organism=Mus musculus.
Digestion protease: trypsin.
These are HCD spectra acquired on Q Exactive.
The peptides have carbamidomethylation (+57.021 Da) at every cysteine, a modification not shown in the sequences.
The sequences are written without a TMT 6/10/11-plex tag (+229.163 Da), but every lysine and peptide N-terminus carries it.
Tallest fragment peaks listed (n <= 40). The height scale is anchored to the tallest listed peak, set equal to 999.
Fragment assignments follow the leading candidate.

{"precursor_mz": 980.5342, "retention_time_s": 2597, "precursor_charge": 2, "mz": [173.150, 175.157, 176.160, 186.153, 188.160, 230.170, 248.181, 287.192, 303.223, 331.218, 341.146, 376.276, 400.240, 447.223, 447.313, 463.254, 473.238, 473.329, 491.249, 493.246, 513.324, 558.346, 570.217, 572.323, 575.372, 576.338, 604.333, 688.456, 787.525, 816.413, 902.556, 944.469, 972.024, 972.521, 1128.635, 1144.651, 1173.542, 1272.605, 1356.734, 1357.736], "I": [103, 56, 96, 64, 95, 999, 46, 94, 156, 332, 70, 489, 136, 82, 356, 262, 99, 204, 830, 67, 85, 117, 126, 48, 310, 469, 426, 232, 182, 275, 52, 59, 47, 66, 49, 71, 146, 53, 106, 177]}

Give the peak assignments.
376.276 -> y1; 447.313 -> y2; 575.372 -> y3; 688.456 -> y4; 787.525 -> y5; 902.556 -> y6; 1144.651 -> y8; 1356.734 -> y10; 331.218 -> b1; 491.249 -> b2; 604.333 -> b3; 816.413 -> b5; 944.469 -> b6; 1173.542 -> b8; 1272.605 -> b9; 558.346 -> y3-17; 473.238 -> b2-18; 303.223 -> a1; 463.254 -> a2; 576.338 -> a3; 972.024 -> precursor-17^2+; 341.146 -> internal-PDQ; 570.217 -> internal-PDQND; 230.170 -> tag ion; 972.521 -> precursor-17^2+ iso1

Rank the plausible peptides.
TCLPDQNDVIQAK
Conf.: very strong, 99%

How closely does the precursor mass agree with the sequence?
By calculation the m/z is 980.5323, which means an error of +1.9 ppm.

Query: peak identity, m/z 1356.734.
The ion y10 gives the peak at m/z 1356.734; it corresponds to the last 10 residues (PDQNDVIQAK), charge 1+.

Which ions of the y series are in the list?
y1, y2, y3, y4, y5, y6, y8 and y10.

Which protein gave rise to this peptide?
Nebulin (Neb, A0A571BF58), residues 2384 to 2396.